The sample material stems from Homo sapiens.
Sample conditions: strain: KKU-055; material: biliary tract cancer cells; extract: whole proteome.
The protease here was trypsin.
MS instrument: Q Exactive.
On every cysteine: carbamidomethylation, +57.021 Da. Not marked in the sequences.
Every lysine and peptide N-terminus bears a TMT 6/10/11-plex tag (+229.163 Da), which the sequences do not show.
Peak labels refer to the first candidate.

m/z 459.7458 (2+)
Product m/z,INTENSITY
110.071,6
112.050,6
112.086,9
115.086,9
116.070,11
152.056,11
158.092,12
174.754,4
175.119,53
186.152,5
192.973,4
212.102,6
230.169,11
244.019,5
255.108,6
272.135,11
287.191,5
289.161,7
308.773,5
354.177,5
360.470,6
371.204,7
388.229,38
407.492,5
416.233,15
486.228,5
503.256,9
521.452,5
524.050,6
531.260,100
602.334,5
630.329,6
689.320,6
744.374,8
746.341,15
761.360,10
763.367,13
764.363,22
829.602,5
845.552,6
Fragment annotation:
531.260 → b3
175.119 → y1
388.229 → y4
416.233 → b2
158.092 → y1-NH3
230.169 → cleaved tag
503.256 → y5
112.086 → Imm-R-NH3
744.374 → b6
371.204 → y4-NH3
287.191 → b1
486.228 → y5-NH3
Sequence: GQ(deam)DAAAR
Reliability: 0.90
Modified residues: deamidation on Q2
Formula: C34[13C]4H64N11[15N]O14
Matched intensity: 56%
Bonds covered: 4 of 6
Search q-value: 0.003
Protein: Four-jointed box protein 1 (FJX1, Q86VR8)
Species: Homo sapiens
Precursor neutral mass: 917.477 Da